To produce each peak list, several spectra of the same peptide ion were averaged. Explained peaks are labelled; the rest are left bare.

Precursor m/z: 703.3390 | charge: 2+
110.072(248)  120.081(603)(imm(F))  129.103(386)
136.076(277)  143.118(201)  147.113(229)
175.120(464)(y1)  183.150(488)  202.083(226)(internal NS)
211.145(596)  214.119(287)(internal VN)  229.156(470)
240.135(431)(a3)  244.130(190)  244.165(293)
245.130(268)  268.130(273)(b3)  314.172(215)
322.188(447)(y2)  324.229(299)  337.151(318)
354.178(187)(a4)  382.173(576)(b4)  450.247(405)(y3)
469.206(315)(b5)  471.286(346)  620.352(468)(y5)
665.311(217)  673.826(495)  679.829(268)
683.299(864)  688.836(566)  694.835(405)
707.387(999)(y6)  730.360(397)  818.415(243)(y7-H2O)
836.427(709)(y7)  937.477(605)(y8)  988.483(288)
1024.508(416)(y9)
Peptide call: E(pyro)GVNSTESGLQFR [confident, 99%]
Modified residues: cyclisation to pyroglutamate on E1; Formula: C59H92N18O22; Calculated mass: 1404.6634 Da; Explained intensity: 48%; Bond coverage: 9 of 12; Protein match: FKBP-type 22 kDa peptidyl-prolyl cis-trans isomerase (fklB, P0A9L3); Taxon: Escherichia coli; Residues whose order the peaks leave open: E1-V3, G9-L10

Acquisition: Species: Escherichia coli. Fragment ions were generated by HCD.